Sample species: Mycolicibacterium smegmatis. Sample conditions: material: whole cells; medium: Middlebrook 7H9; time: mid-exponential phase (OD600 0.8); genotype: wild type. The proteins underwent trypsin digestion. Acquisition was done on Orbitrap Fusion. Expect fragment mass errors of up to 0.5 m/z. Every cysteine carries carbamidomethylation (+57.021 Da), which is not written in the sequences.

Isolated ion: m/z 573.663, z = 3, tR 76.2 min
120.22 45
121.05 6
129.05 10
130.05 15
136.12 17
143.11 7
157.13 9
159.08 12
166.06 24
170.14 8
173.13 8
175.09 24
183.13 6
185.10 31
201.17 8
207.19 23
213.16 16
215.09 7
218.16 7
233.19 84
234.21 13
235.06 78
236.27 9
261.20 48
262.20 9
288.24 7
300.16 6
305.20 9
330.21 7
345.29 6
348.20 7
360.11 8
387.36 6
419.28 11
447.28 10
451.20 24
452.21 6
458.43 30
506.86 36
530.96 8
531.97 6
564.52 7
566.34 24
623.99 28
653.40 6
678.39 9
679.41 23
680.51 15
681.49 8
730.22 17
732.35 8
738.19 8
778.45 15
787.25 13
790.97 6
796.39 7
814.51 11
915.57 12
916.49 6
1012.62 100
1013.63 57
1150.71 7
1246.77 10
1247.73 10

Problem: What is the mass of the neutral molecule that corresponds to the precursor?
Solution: First m/z − 1.00728, then × 3: 1717.967 Da.

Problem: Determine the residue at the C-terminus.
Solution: Arginine (R).

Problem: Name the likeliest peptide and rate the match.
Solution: {"FLVLPHPHVLDLYR": "99%"}

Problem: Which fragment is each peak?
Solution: 175.09 = y1 | 451.20 = y3 | 566.34 = y4 | 679.41 = y5 | 778.45 = y6 | 915.57 = y7 | 458.43 = y7^2+ | 1012.62 = y8 | 506.86 = y8^2+ | 1246.77 = y10 | 623.99 = y10^2+ | 730.22 = y12^2+ | 261.20 = b2 | 157.13 = y1-H2O | 233.19 = a2 | 120.22 = imm(F) | 136.12 = imm(Y) | 452.21 = y3 isotope | 916.49 = y7 isotope | 1013.63 = y8 isotope | 1247.73 = y10 isotope

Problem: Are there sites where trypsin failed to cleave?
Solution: No missed sites.

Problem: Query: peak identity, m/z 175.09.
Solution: The m/z 175.09 peak is y1, meaning the last residue (R), charge 1+.

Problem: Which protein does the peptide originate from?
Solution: Short-chain dehydrogenase/reductase SDR (MSMEI_1718, I7F9D7), residues 230 to 243.

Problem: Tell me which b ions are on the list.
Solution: b2.